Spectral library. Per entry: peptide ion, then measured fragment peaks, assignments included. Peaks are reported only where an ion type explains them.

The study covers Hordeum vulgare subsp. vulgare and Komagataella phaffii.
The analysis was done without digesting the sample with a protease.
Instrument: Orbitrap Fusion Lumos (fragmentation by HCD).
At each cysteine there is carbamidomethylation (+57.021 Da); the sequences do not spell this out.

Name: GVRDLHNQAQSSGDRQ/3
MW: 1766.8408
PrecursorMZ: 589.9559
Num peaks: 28
101.071 117 imm(Q)
110.071 200 imm(H)
129.102 331 a2
147.076 133 y1
303.178 163 y2
339.689 367 b6 2+
396.711 625 b7 2+
428.226 288 b4
452.229 198 b8-NH3 2+
460.741 984 b8 2+
475.228 154 y4
487.747 184 b9-NH3 2+
496.259 762 b9 2+
541.305 126 b5
551.775 152 b10-NH3 2+
560.290 303 b10 2+
562.261 276 y5
583.956 133 p-H2O 3+
584.284 588 p-NH3 3+
649.295 999 y6
678.370 575 b6
759.346 113 y7-H2O
760.329 221 y7-NH3
777.353 784 y7
792.411 199 b7
848.389 787 y8
976.448 228 y9
1090.490 166 y10
Probability: 99%